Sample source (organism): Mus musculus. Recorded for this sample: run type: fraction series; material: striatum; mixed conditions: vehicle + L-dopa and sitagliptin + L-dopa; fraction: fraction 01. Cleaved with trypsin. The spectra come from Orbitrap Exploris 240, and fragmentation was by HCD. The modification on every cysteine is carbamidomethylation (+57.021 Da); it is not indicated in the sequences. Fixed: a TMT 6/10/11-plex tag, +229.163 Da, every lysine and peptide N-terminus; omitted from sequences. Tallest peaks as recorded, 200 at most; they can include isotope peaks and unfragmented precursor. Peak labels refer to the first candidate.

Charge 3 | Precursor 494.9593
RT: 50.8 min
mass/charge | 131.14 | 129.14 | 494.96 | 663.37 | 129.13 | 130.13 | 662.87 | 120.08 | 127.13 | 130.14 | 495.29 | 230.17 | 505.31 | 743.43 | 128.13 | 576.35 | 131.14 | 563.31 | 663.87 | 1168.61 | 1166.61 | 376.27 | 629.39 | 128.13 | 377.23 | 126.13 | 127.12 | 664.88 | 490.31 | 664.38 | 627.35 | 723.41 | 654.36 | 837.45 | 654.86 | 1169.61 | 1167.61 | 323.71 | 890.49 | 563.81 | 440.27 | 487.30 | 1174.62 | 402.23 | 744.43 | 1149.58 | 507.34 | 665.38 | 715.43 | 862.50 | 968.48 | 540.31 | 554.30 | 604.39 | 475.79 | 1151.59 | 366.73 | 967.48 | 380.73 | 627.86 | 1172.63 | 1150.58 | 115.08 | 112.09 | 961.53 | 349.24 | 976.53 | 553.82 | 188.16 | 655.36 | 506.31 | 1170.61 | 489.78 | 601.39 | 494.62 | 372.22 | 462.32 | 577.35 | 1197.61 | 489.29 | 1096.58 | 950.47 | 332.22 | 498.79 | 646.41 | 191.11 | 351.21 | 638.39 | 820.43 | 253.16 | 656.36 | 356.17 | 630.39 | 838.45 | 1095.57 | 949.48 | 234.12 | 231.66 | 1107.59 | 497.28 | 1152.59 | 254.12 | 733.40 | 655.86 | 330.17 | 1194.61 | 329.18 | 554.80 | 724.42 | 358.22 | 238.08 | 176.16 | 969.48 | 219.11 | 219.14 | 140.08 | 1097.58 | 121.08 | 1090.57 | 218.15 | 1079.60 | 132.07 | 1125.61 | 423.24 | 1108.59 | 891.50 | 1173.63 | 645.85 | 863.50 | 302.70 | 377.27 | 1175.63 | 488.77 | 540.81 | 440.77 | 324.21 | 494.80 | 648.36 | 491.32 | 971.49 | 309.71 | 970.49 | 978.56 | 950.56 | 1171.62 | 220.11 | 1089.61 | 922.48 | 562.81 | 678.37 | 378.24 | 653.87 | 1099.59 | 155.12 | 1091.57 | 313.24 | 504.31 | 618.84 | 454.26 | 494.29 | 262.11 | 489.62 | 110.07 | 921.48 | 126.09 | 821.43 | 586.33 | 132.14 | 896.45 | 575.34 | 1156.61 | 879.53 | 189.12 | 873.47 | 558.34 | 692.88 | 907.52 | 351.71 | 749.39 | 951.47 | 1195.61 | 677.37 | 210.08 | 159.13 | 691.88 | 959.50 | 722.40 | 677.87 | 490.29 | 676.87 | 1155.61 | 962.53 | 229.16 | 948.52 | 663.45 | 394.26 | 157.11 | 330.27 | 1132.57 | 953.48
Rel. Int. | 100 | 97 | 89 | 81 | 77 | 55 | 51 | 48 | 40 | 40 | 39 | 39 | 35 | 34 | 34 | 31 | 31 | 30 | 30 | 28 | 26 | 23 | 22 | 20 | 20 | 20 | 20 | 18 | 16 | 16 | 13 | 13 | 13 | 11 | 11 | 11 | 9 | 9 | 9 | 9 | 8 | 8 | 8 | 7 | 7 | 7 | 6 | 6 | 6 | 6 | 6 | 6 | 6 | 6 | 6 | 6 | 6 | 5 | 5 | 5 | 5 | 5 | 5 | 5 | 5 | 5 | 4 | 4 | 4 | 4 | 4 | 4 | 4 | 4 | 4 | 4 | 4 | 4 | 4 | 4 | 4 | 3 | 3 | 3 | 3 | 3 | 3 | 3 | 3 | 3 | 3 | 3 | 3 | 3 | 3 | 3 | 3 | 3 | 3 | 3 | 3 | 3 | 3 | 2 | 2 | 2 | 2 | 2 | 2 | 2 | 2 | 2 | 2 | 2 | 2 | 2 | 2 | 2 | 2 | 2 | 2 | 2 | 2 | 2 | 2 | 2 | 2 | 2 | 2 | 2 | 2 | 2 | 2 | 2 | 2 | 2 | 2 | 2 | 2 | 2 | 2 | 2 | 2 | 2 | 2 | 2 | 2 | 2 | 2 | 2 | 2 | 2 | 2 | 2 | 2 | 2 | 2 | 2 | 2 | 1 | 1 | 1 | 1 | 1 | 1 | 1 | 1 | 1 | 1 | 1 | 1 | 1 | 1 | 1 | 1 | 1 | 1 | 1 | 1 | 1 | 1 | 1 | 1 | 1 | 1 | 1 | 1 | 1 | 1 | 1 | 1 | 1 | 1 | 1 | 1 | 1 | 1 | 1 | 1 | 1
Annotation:
* 376.27 = y1 +K
* 505.31 = y2 +E
* 253.16 = y2^2
* 576.35 = y3 +A
* 723.41 = y4 +F
* 837.45 = y5 +N
* 497.28 = y6^2 +R
* 553.82 = y7^2 +I
* 377.23 = b1 +F
* 490.31 = b2 +I
* 646.41 = b3 +R
* 323.71 = b3^2
* 380.73 = b4^2 +N
* 907.52 = b5 +F
* 454.26 = b5^2
* 978.56 = b6 +A
* 489.78 = b6^2
* 1107.59 = b7 +E
* 554.30 = b7^2
* 487.30 = y2-18
* 558.34 = y3-18
* 820.43 = y5-17
* 976.53 = y6-17
* 488.77 = y6-17^2
* 629.39 = b3-17
* 743.43 = b4-17
* 372.22 = b4-17^2
* 890.49 = b5-17
* 961.53 = b6-17
* 1090.57 = b7-17
* 349.24 = a1
* 462.32 = a2
* 879.53 = a5
* 950.56 = a6
* 1079.60 = a7
* 489.29 = precursor-17^3
* 494.96 = precursor^3
* 191.11 = int. FA-28
* 219.11 = int. FA
* 234.12 = int. NF-28
* 262.11 = int. NF
* 112.09 = Imm-R-17
* 120.08 = Imm-F
* 230.17 = whole tag
* 126.13 = reporter
* 127.12 = reporter
* 127.13 = reporter
* 128.13 = reporter
* 128.13 = reporter
* 129.13 = reporter
* 129.14 = reporter
* 130.13 = reporter
* 130.14 = reporter
* 131.14 = reporter
* 131.14 = reporter
* 121.08 = Imm-F iso1
* 132.14 = reporter iso1
* 324.21 = b3^2 iso1
* 377.27 = y1 iso1
* 378.24 = b1 iso1
* 489.62 = precursor-17^3 iso1
* 490.29 = b6^2 iso1
* 491.32 = b2 iso1
* 495.29 = precursor^3 iso1
* 506.31 = y2 iso1
* 554.80 = b7^2 iso1
* 577.35 = y3 iso1
* 630.39 = b3-17 iso1
* 724.42 = y4 iso1
* 744.43 = b4-17 iso1
* 821.43 = y5-17 iso1
* 838.45 = y5 iso1
* 891.50 = b5-17 iso1
* 962.53 = b6-17 iso1
* 1091.57 = b7-17 iso1
* 1108.59 = b7 iso1
Suggested sequence: FIRNFAEK, probability 0.99
Formula: C64[13C]8H113N15[15N]2O16
Intensity explained: 63%
Backbone bonds with an ion: 7 of 7
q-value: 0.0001
From protein: ATP synthase F(0) complex subunit g, mitochondrial (Atp5mg, Q9CPQ8)
Location: 4-11
Taxon: Mus musculus
Order not shown by the fragments: none